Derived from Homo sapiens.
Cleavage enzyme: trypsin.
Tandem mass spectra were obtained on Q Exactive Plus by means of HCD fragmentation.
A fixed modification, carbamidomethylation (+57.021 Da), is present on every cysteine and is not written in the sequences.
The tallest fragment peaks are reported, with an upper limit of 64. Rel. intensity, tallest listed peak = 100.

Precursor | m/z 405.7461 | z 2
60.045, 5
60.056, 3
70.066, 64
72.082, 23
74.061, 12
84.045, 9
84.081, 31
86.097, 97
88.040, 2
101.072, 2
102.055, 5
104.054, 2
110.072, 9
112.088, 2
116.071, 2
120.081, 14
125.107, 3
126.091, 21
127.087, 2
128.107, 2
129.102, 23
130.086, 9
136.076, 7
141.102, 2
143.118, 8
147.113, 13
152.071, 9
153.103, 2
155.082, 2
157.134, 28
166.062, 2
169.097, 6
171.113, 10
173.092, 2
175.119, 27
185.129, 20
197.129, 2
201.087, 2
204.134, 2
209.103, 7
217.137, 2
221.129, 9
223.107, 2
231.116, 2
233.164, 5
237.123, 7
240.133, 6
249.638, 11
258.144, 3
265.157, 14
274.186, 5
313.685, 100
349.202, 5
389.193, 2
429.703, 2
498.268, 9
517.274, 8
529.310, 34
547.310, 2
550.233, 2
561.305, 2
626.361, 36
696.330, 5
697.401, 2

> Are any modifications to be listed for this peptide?
No modifications to list.

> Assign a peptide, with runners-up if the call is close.
1. IAKFFGK - 0.90

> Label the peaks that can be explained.
mz,ion
84.08,imm K-NH3
86.10,imm L/I
120.08,imm F
129.10,y1-H2O
130.09,y1-NH3
147.11,y1
157.13,a2
185.13,b2
204.13,y2
249.64,y4++
313.69,y5++
349.20,y6++
498.27,y4
626.36,y5
697.40,y6

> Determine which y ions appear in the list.
y1, y2, y4, y5 and y6.